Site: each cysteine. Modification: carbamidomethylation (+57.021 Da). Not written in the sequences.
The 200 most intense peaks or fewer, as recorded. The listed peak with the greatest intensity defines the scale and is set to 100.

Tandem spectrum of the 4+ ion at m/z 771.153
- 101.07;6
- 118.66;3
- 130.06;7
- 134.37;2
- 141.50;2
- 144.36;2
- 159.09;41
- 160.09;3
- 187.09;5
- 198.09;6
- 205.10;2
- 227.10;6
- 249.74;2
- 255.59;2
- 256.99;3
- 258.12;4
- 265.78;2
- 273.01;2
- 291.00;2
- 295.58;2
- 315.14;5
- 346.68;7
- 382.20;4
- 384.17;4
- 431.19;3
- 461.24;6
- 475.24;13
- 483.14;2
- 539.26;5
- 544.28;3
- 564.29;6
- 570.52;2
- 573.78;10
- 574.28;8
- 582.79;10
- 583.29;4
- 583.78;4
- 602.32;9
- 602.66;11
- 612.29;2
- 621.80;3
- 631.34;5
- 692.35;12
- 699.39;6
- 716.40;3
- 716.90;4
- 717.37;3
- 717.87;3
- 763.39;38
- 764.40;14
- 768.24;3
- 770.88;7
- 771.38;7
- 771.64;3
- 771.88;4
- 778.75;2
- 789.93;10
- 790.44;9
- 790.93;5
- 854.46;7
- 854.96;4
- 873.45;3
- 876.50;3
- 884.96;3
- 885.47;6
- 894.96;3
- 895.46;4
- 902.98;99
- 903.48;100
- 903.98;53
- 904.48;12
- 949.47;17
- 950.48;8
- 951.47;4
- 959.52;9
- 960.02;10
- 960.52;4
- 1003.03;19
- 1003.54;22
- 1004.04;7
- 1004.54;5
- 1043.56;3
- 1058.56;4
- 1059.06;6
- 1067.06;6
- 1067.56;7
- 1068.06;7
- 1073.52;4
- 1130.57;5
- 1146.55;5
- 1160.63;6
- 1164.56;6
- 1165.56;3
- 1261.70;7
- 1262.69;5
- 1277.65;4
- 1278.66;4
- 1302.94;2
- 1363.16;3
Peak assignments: 903.48: y16 2+ iso1; 902.98: y16 2+; 903.98: y16 2+ iso2; 159.09: Imm-W; 763.39: b6; 1003.54: y18 2+ iso1; 1003.03: y18 2+; 949.47: b7; 764.40: b6 iso1; 475.24: b7 2+; 904.48: y16 2+ iso3; 692.35: b5; 602.66: y16 3+ iso1; 789.93: y14 2+; 582.79: b9 2+; 573.78: b9-H2O 2+; 602.32: y16 3+; 790.44: y14 2+ iso1; 959.52: y17 2+; 950.48: b7 iso1; 574.28: b9-H2O 2+ iso1; 1261.70: y11; 1068.06: y19 2+ iso2; 854.46: y15 2+; 346.68: b5 2+; 1067.56: y19 2+ iso1; 1004.04: y18 2+ iso2; 227.10: int. PE; 1164.56: b9; 1067.06: y19 2+; 1059.06: y19-NH3 2+ iso1; 564.29: b4; 885.47: b7-CH4SO; 1160.63: y10; 101.07: Imm-Q; 699.39: b6-CH4SO; 539.26: b8 2+; 631.34: y11 2+; 1004.54: y18 2+ iso3; 1262.69: y11 iso1; 1146.55: b9-H2O; 315.14: int. WQ; 1058.56: y19-NH3 2+; 854.96: y15 2+ iso1; 382.20: b6 2+; 951.47: b7 iso2; 716.90: y13 2+ iso1; 1277.65: b10; 716.40: y13 2+; 160.09: Imm-W iso1; 1165.56: b9 iso1; 876.50: y8; 431.19: int. PEFG; 205.10: int. FG
Sequence: M(ox)RFIQAWQSLPEFGITHFIARFQGGK, firm, 99%
Formula: C144H213N39O35S
Backbone bonds with an ion: 13 of 25
Species: Homo sapiens
Order not fixed by the main ion series: M1-I4, G14-I15, H17-F18, I19-K26

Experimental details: The material is from Homo sapiens. The digesting enzyme was trypsin. Fragmented by HCD.